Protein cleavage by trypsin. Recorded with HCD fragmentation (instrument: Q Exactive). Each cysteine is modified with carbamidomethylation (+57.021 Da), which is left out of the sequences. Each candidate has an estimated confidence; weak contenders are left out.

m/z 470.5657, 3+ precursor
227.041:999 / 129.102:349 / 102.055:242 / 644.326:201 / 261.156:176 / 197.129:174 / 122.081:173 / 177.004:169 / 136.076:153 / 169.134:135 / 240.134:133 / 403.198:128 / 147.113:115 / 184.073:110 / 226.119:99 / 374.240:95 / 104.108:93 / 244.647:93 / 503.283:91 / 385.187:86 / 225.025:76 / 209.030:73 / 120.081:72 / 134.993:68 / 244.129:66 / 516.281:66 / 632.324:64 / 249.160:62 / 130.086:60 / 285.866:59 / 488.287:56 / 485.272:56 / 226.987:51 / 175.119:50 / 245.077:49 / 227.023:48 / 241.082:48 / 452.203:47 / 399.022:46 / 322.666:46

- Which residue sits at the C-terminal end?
  K (lysine).

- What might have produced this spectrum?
  EKYIDEEELNK
How sure: firm, 99%

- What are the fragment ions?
  129.10 → y1-H2O
102.06 → a1
261.16 → y2
136.08 → Imm-Y
240.13 → b2-H2O
403.20 → b3-H2O
147.11 → y1
374.24 → y3
503.28 → y4
244.13 → y2-NH3
516.28 → b4-H2O
632.32 → y5
130.09 → y1-NH3
485.27 → y4-H2O

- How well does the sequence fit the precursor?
  The calculated m/z comes out at 470.5647, for an error of +2.2 ppm.